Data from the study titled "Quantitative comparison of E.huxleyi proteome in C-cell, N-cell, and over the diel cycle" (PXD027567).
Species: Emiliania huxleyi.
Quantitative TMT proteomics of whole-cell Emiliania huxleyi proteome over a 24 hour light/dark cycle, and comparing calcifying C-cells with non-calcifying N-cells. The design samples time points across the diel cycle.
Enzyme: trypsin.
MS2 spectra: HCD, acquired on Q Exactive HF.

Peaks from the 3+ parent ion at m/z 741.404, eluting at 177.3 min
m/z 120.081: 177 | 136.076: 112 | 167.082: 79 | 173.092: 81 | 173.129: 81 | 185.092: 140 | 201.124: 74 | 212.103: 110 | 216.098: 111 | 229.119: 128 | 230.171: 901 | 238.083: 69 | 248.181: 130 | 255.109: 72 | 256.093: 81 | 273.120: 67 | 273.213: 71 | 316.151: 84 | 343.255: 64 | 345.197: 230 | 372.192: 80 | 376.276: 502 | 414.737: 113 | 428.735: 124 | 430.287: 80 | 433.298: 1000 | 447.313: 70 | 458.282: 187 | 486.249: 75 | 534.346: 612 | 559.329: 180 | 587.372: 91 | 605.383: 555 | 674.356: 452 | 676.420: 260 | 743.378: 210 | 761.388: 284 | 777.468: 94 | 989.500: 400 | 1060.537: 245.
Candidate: [TMT6plex]-DITDSLDALGNTTAATGK[TMT6plex], confident, 99%
Modifications: a TMT 6/10/11-plex tag on the N-terminus and a TMT 6/10/11-plex tag on K18; Formula: C88[13C]8H162N22[15N]2O35; Theoretical neutral mass: 2221.1844 Da; Backbone bonds with an ion: 13 of 17; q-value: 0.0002; Neutral mass: 2221.190 Da; Order not fixed by the main ion series: L6-D7, L9-T12
Marked peaks:
376.28 → y1
433.30 → y2
534.35 → y3
605.38 → y4
676.42 → y5
777.47 → y6
345.20 → b1
458.28 → b2
559.33 → b3
674.36 → b4
761.39 → b5
989.50 → b7
1060.54 → b8
587.37 → y4-H2O
743.38 → b5-H2O
430.29 → a2
173.09 → internal-TA
173.13 → internal-SL-CO
201.12 → internal-SL
216.10 → internal-NT
229.12 → internal-LD
255.11 → internal-GNT-H2O
273.12 → internal-GNT
316.15 → internal-DSL
230.17 → tag ion